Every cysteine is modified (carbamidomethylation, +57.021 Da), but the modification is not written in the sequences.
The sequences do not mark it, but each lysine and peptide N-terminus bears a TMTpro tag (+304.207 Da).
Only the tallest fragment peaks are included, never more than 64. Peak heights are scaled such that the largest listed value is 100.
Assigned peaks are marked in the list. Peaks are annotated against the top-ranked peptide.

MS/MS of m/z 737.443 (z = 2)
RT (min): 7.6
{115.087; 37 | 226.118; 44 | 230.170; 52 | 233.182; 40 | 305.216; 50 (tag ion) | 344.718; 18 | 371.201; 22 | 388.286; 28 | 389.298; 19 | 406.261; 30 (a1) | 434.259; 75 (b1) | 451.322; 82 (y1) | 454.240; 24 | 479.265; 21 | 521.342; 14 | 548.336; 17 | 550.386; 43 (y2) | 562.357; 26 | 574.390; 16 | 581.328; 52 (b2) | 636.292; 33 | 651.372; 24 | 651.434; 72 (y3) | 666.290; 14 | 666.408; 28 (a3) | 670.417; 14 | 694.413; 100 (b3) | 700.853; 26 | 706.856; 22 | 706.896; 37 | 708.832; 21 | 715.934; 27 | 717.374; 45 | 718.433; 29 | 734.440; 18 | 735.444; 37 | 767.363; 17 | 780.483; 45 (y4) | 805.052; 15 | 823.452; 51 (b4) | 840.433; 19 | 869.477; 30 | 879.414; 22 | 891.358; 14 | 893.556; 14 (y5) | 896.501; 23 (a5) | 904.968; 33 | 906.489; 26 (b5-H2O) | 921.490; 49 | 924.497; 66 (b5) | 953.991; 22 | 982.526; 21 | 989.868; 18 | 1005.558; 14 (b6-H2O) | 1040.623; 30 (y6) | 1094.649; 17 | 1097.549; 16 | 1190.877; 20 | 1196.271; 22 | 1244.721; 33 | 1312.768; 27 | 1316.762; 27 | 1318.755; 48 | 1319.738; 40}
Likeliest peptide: EFLETVK [almost certain, 99%]
Modifications: only the fixed ones
Elemental formula: C56[13C]14H114N10[15N]4O19
Monoisotopic mass: 1472.8736 Da
Bonds covered: 6 of 6
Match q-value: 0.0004
Protein match: Core histone macro-H2A.2 (MACROH2A2, Q9P0M6)
Residues whose order the peaks leave open: none

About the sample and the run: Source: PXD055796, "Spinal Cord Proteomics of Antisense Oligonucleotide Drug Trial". The sample was obtained from Homo sapiens. The sample: run type: fraction series; material: spinal cord tissue; extract: high-pH reversed-phase peptide fraction; fraction: 86. Peptides were produced with trypsin as the protease. Mass spectrometer Orbitrap Astral, fragmentation HCD.